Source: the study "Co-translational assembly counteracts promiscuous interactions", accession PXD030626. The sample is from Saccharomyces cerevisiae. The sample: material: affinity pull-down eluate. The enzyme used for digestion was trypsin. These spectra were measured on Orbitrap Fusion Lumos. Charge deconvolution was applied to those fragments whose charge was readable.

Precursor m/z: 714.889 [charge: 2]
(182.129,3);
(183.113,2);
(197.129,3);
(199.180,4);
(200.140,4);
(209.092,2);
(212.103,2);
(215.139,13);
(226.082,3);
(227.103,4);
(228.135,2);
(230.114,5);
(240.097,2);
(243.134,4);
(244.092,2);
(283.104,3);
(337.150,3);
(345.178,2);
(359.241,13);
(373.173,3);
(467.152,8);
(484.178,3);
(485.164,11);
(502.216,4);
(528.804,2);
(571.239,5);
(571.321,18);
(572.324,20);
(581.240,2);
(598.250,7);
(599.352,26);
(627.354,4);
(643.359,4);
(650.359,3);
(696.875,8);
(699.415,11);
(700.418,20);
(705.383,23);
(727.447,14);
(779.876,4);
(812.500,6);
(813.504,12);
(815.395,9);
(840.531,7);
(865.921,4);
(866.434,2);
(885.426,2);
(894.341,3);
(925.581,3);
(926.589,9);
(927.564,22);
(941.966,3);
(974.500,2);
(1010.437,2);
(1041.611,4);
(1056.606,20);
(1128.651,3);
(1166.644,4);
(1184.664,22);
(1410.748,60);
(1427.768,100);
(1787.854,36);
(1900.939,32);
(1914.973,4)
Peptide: [Acetyl]-TTQESIKPLVDR
Probability correct: 99%
PTMs: acetylation on the N-terminus; Molecular formula: C61H105N17O22; Monoisotopic mass: 1427.7620 Da; Bonds covered: 7 of 11; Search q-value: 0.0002; Protein's organism: Saccharomyces cerevisiae; Stretches of unproven order: P8-R12
Marked peaks: 227.10 -> b2-H2O; 345.18 -> a3; 373.17 -> b3; 502.22 -> b4; 528.80 -> y9++; 571.24 -> b5-H2O; 599.35 -> y5; 643.36 -> y11++; 727.45 -> y6; 840.53 -> y7; 927.56 -> y8; 1056.61 -> y9; 1166.64 -> y10-H2O; 1184.66 -> y10